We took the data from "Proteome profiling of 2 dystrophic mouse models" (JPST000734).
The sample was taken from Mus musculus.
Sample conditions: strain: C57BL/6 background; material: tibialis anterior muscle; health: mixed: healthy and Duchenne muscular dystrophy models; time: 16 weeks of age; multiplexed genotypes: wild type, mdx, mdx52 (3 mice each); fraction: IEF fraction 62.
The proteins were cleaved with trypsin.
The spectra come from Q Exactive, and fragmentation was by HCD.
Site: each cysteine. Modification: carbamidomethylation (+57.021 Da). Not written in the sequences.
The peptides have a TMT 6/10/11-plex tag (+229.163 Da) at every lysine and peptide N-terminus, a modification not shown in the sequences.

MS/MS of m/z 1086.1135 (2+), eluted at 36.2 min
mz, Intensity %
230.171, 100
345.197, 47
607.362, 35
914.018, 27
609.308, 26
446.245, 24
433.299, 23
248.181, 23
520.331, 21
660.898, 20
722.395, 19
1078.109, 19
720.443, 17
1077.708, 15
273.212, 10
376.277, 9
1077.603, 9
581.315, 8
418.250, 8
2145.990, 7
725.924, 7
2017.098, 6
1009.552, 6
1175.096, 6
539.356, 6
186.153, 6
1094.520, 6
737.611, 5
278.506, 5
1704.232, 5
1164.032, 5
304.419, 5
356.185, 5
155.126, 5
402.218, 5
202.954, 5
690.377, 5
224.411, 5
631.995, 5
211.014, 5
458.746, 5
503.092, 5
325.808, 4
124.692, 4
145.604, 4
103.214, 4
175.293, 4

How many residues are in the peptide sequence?
13 amino acid residues.

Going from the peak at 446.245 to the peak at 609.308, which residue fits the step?
The spacing comes out at 163.063. That corresponds to tyrosine (Y), residue mass 163.063.

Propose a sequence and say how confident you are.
{"DTYLENEKLSSGK": 0.99}

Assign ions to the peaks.
230.171: intact tag
345.197: b1
376.277: y1
418.250: a2
433.299: y2
446.245: b2
520.331: y3
539.356: y6^2+
581.315: a3
607.362: y4
609.308: b3
660.898: y8^2+
720.443: y5
722.395: b4
914.018: y12^2+
1077.603: precursor-17^2+
1077.708: y6
1078.109: precursor-17^2+ 13C
1094.520: b7